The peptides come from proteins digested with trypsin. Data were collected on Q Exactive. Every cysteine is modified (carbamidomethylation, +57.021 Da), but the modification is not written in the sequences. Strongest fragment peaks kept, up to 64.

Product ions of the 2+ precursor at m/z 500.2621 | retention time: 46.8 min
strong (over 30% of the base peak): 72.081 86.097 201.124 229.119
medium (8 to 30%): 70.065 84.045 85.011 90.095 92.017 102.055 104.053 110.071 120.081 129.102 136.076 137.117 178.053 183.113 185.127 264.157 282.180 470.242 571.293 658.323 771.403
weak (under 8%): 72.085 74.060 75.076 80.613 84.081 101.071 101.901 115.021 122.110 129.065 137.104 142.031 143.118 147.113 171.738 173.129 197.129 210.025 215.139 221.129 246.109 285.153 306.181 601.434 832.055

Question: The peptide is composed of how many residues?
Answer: The peptide is 9 residues long.

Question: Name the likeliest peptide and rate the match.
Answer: VELSTGMPR[Label:13C(6)15N(4)] (confident, 99%)

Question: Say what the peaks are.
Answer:
185.127,y1
282.180,y2
470.242,y4
571.293,y5
658.323,y6
771.403,y7
229.119,b2
201.124,a2
246.109,internal STG
70.065,immonium P
72.081,immonium V
74.060,immonium T
84.045,immonium E-H2O
86.097,immonium L/I
102.055,immonium E
104.053,immonium M

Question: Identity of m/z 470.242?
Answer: That's y4 at m/z 470.242, in other words the last 4 residues (GMPR), charge 1+.